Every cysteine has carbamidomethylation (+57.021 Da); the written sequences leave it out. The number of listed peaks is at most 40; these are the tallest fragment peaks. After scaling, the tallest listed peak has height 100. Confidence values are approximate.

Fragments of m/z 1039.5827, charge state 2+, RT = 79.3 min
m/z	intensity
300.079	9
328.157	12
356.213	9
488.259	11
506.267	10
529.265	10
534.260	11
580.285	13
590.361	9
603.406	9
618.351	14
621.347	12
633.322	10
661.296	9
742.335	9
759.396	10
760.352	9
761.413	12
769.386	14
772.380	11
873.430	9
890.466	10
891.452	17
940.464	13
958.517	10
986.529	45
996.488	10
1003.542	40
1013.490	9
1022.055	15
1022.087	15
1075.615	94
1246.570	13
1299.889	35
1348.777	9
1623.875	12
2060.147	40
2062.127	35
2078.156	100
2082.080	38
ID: LIEVYNTGIPYDVIVITR
Match probability: 0.90
PTMs: none | Cleavages seen: 5 of 17 | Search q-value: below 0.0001 | Taxon: Flavobacterium johnsoniae
Peak assignments:
2078.16  parent
1075.62  y9
986.53  b9-NH3
1003.54  b9
618.35  b5
1623.88  y14
890.47  b8
356.21  b3
873.43  b8-NH3

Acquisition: Sample origin: Flavobacterium johnsoniae. Sample details: medium: CYE medium. Peptides were produced with trypsin as the protease. Instrument of acquisition: timsTOF Pro.